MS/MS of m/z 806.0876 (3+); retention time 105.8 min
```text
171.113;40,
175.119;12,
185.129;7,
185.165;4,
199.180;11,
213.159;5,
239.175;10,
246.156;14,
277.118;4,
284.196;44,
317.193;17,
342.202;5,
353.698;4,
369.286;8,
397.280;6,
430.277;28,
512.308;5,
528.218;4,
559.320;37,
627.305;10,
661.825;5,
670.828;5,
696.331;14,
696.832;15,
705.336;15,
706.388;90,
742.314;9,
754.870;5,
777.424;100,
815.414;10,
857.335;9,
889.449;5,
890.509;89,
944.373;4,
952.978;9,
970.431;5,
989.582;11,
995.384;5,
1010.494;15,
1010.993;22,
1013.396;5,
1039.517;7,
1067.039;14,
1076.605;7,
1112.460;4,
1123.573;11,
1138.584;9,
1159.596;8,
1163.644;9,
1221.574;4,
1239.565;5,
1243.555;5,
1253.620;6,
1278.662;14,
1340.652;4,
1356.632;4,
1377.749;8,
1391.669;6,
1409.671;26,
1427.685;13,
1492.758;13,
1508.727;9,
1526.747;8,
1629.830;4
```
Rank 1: VALIDGAFHDVDSSVLAFEIAAR
P(correct): 99%
Mods: none
Molecular formula: C109H170N28O34
Intensity explained: 86%
Organism: Paracoccus denitrificans
Order taken from the database: V1-A2, G6-F8
Labelled peaks: 171.11 b2+; 175.12 y1+; 185.13 internal AL; 185.17 internal VL-CO; 213.16 internal VL; 246.16 y2+; 277.12 internal FE; 284.20 b3+; 317.19 y3+; 342.20 internal LID; 353.70 y6++; 369.29 a4+; 397.28 b4+; 430.28 y4+; 512.31 b5+; 559.32 y5+; 627.31 b12++; 661.83 b13-H2O++; 670.83 b13++; 705.34 b14-H2O++; 706.39 y6+; 754.87 b15-H2O++; 777.42 y7+; 815.41 y15++; 890.51 y8+; 952.98 y18++; 989.58 y9+; 1010.49 y19++; 1010.99 y19++ M+1; 1039.52 b10+; 1067.04 y20++; 1076.61 y10+; 1123.57 y21++; 1138.58 b11+; 1163.64 y11+; 1253.62 b12+; 1278.66 y12+; 1340.65 b13+; 1377.75 y13+; 1409.67 b14-H2O+; 1427.69 b14+; 1492.76 y14+; 1508.73 b15-H2O+; 1526.75 b15+; 1629.83 y15+

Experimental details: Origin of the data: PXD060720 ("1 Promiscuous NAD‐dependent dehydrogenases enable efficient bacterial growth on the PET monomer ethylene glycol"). Derived from Paracoccus denitrificans SD1. Conditions of this sample: material: cells. Enzyme used for proteolysis: trypsin. The fragmentation method was HCD, and the measurements were made on Orbitrap Exploris 480.